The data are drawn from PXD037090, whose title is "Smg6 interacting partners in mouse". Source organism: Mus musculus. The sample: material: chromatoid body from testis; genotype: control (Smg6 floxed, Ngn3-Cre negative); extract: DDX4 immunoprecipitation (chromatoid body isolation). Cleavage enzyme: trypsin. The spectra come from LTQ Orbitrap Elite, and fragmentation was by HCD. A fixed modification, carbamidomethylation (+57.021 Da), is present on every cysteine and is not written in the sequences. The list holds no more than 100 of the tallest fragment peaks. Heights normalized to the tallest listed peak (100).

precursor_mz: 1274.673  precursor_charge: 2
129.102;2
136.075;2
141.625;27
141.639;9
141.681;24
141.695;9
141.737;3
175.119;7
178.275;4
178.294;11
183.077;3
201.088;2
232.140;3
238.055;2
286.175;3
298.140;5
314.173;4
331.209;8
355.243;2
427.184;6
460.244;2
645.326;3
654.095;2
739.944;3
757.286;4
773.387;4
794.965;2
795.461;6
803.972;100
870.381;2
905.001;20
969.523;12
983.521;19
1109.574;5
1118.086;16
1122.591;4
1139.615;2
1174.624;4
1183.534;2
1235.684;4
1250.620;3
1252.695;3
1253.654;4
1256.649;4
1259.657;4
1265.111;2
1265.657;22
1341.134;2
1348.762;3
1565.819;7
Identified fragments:
- y1 +R, 175.119
- y2 +G, 232.140
- y3 +V, 331.209
- y4 +E, 460.244
- y6 +GQ, 645.326
- y8 +GA, 773.387
- y10 +PL, 983.521
- y11 +R, 1139.615
- y12 +I, 1252.695
- y14^2 +LL, 739.944
- y15^2 +Q, 803.972
- y17^2 +SD, 905.001
- y18^2 +E, 969.523
- y21^2 +PAE, 1118.086
- y22^2 +I, 1174.624
- b2 +(+42.01)-SA, 201.088
- b3 +I, 314.173
- b11, 1183.534
- b14 +LIR, 1565.819
- b21^2, 1109.574
- y11-NH3, 1122.591
- y12-NH3, 1235.684
- y13-NH3, 1348.762
- y15-H2O^2, 794.965
- y15-NH3^2, 795.461
- b2-H2O, 183.077
- a3, 286.175
- parent-H2O^2, 1265.657
- int(PAE), 298.140
- int(PAEE), 427.184
Rank 1: (+42.01)-SAIPAEESDQLLIRPLGAGQEVGR
Certainty: very high
Mods: acetylation on the N-terminus
Elemental formula: C109H182N32O38
Share of listed intensity explained: 70%
Organism: Mus musculus
Measured neutral mass: 2547.331 Da
Order not fixed by the main ion series: S1-A2, P4-E6, S8-D9, P15-L16, G17-A18, G19-Q20